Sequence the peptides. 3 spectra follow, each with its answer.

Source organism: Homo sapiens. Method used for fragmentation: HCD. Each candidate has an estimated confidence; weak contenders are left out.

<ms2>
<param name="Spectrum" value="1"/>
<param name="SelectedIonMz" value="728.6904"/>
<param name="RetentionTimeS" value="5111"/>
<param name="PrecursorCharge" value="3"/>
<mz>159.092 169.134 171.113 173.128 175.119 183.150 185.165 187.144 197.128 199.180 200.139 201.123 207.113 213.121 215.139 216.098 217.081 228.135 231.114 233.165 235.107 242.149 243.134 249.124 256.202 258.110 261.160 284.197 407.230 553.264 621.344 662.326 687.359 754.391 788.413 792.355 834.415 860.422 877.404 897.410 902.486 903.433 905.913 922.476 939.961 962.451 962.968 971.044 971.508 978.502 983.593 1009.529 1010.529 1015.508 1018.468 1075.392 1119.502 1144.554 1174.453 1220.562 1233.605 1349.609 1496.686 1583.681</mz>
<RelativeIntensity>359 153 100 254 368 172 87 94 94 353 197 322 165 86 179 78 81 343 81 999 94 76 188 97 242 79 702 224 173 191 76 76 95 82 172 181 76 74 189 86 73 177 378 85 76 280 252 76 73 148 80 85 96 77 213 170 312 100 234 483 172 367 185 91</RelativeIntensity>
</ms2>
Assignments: y6 (788.41) | y7 +D (903.43) | y8 +D (1018.47) | y9 +T (1119.50) | y10 +T (1220.56) | y11 +E (1349.61) | y12 +F (1496.69) | y13 +S (1583.68) | y13^2+ (792.36) | y15^2+ +GL (877.40) | y16^2+ +G (905.91) | y17^2+ +I (962.45) | b2 +LF (261.16) | y16-NH3^2+ (897.41) | a2 (233.17) | IG internal (171.11) | LS-CO internal (173.13) | LS internal (201.12) | SF-CO internal (207.11) | TD internal (217.08) | IGG internal (228.14) | SF internal (235.11)
Suggested sequence: LFIGGLSFETTDDSLREHF (prob. 99%)
Formula: C99H146N24O32

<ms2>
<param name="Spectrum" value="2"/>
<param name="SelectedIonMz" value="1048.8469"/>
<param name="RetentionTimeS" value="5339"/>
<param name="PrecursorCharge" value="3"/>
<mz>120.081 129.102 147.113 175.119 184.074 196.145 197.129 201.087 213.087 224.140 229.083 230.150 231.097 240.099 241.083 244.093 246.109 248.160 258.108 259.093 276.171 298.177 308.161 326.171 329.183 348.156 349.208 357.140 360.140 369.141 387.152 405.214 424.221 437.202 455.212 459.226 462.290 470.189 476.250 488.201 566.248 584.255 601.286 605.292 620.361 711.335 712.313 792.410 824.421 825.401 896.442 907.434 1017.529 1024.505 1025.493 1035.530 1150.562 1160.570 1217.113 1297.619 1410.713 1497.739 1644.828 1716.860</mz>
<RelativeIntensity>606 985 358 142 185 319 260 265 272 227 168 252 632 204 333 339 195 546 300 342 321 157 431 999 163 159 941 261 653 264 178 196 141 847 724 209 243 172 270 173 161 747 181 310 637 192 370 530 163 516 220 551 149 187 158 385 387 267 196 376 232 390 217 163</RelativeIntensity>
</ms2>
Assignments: y1 +K (147.11) | y2 +T (248.16) | y3 +T (349.21) | y4 +I (462.29) | y6 +GT (620.36) | y8 +GD (792.41) | y9 +D (907.43) | y10 +K (1035.53) | y11 +D (1150.56) | y12 +F (1297.62) | y13 +L (1410.71) | y14 +S (1497.74) | y15 +F (1644.83) | y21^2+ (1160.57) | y22^2+ +I (1217.11) | b3 +[Gln->pyro-Glu]-QLT (326.17) | b4 +E (455.21) | b5 +E (584.26) | b6 +Q (712.31) | b7 +I (825.40) | b8 +A (896.44) | b9 +E (1025.49) | y1-H2O (129.10) | y2-H2O (230.15) | y10-H2O (1017.53) | b3-H2O (308.16) | b4-H2O (437.20) | b5-H2O (566.25) | a2 (197.13) | a3 (298.18) | AE internal (201.09) | TE-H2O internal (213.09) | TE internal (231.10) | EQ-H2O internal (240.10) | EE-H2O internal (241.08) | EQ internal (258.11) | EE internal (259.09) | FK internal (276.17) | KEA internal (329.18) | AEF internal (348.16) | TEE internal (360.14) | EEQ-H2O internal (369.14) | EEQ internal (387.15) | EFK internal (405.21) | AEFK internal (476.25) | TEEQ internal (488.20) | immonium F (120.08)
Suggested sequence: [Gln->pyro-Glu]-QLTEEQIAEFKEAFSLFDKDGDGTITTK (prob. 99%)
Formula: C140H214N32O50

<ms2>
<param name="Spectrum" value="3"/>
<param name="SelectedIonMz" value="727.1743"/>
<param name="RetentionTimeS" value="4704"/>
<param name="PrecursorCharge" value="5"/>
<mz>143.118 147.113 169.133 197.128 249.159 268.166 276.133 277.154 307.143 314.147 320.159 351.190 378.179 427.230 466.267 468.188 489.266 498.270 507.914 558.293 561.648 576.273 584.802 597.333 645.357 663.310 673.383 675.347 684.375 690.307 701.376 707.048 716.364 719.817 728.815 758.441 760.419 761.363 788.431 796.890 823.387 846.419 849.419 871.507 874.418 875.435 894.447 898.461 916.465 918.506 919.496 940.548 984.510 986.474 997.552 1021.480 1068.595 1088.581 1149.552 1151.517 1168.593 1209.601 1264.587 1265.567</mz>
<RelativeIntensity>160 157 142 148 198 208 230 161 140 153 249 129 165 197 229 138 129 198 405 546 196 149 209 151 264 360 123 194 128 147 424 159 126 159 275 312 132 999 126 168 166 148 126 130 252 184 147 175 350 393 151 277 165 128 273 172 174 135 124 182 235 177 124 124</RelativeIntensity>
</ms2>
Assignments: y1 +K (147.11) | y2 +C[Carbamidomethyl] (307.14) | y3 +A (378.18) | y11^2+ (663.31) | y13^2+ +PV (761.36) | y13^3+ (507.91) | y14^2+ +A (796.89) | b3 +AGF (276.13) | b6 +TAQ (576.27) | b7 +V (675.35) | b8 +I (788.43) | b14-H2O^2+ (701.38) | APV internal (268.17) | FTA internal (320.16)
Suggested sequence: AGFTAQVIILNHPGQISAGYAPVLDC[Carbamidomethyl]HTAHIAC[Carbamidomethyl]K picked at isotope +1 (prob. 90%)
Formula: C161H252N46O46S2